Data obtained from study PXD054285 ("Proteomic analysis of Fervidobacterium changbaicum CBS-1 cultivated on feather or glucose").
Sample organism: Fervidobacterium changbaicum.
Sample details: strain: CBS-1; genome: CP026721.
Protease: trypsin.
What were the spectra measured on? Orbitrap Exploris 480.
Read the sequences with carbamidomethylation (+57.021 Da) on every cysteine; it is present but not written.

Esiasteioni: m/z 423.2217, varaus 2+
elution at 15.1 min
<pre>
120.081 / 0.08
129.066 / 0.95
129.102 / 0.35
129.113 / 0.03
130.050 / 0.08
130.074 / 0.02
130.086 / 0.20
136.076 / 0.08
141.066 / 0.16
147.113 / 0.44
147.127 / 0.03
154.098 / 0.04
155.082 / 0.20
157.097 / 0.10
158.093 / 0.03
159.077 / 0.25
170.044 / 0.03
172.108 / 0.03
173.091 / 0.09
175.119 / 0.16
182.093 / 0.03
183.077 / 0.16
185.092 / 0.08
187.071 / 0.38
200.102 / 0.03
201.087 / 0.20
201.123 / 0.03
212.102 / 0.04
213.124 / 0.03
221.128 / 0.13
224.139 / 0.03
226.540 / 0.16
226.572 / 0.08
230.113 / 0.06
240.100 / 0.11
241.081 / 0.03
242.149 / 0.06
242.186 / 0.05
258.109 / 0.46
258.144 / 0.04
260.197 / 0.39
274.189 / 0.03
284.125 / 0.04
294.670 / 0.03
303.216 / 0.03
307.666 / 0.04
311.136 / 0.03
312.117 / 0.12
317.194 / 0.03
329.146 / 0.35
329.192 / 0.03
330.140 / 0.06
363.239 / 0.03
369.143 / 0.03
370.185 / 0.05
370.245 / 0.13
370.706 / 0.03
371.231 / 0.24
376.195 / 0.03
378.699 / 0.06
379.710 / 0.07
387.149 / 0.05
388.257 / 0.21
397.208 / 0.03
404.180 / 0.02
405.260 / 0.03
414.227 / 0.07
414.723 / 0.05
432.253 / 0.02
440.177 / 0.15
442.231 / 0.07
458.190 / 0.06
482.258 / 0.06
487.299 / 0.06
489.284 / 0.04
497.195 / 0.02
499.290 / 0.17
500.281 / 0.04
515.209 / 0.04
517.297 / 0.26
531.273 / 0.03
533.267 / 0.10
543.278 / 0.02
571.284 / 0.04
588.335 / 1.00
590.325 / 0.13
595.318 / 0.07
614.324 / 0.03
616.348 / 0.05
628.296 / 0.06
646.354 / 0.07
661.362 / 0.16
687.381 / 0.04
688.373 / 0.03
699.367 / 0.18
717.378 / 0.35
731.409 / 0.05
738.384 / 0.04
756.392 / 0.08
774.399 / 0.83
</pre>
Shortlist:
#1 AGEAEQLK | 0.99
Elemental formula: C35H60N10O14
Explained intensity: 69%
Bonds covered: 7 of 7
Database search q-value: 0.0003
Source protein: ABC transporter substrate-binding protein (CBS1_04840, A0ABX5QRL8)
Position in protein: 299-306
Measured neutral mass: 844.429 Da
Assignments:
588.335,y5
129.066,b2
774.399,y7
258.109,b3
147.113,y1
260.197,y2
187.071,int. GE
129.102,y1-18
329.146,b4
717.378,y6
517.297,y4
159.077,int. GE-28
371.231,y3-17
388.257,y3
201.087,int. EA
130.086,y1-17
699.367,y6-18
499.290,y4-18
183.077,int. EA-18
440.177,b5-18
370.245,y3-18
240.100,b3-18
173.091,int. EA-28
756.392,y7-18
442.231,int. AEQL
458.190,b5
230.113,a3
378.699,y7-18^2+
242.149,int. QL
387.149,int. GEAE
242.186,y2-18
294.670,y5^2+
311.136,b4-18